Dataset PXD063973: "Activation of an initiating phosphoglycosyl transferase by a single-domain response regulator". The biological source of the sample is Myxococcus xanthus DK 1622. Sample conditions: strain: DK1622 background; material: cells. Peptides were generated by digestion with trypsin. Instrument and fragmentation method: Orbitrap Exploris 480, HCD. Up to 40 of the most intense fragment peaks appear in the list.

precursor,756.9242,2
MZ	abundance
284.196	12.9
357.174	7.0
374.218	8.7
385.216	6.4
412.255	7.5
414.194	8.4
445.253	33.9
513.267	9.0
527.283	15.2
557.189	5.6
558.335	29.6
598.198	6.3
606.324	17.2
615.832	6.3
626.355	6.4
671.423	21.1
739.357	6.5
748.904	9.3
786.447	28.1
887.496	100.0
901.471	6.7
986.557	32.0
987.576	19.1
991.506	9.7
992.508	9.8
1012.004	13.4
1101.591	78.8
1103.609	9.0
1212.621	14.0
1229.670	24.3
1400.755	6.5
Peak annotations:
- 284.196: b(3)+
- 374.218: y(3)+
- 385.216: y(7)-NH3++
- 412.255: b(4)+
- 445.253: y(4)+
- 527.283: b(5)+
- 558.335: y(5)+
- 606.324: y(11)-H2O++
- 626.355: b(6)+
- 671.423: y(6)+
- 786.447: y(7)+
- 887.496: y(8)+
- 986.557: y(9)+
- 1101.591: y(10)+
- 1212.621: y(11)-NH3+
- 1229.670: y(11)+
Leading candidate: LGLQDVTDLLAQAR - 99%
PTMs: none; Monoisotopic mass: 1511.8308 Da; Error: +2.0 ppm; Bonds covered: 9 of 13; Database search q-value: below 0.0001; From protein: GSPII_E domain/HD domain/response regulator (MXAN_2807, Q1D8J9); Location: 489-502; Species: Myxococcus xanthus; Observed mass: 1511.834 Da; Residues the ladder does not order: L1-L3, Q12-R14